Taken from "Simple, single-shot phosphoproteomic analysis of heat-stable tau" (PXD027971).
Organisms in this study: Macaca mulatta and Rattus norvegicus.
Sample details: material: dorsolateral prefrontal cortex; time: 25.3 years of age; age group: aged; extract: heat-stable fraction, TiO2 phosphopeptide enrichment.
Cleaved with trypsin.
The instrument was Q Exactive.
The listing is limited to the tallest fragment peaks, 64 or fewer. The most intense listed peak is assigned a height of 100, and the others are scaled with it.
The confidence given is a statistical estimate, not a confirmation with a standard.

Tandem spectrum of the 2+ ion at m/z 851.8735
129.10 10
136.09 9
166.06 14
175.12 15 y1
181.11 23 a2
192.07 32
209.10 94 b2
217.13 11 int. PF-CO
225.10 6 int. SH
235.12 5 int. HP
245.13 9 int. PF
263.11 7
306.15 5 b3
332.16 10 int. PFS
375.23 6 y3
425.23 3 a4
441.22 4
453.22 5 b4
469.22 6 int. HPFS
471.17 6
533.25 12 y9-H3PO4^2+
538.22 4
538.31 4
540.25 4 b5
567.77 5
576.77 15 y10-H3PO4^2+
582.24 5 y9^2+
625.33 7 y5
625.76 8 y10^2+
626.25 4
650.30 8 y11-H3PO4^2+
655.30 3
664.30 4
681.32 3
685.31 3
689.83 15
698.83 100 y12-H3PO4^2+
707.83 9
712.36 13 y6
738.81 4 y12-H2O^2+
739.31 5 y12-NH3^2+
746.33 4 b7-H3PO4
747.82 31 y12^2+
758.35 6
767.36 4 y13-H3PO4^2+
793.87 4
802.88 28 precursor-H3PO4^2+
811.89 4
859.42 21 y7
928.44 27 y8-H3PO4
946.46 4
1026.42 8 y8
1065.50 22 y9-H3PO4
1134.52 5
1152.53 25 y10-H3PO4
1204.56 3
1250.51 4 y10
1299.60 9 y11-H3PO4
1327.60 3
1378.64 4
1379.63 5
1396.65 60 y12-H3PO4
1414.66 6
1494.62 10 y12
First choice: AHPFSHS(+79.97)FSSYSIR, confident
Chemical formula: C74H104N21O24P; Mass error: +1.4 ppm; Cleavages seen: 10 of 13; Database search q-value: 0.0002; Order not fixed by the main ion series: A1-H2, S10-Y11, S12-I13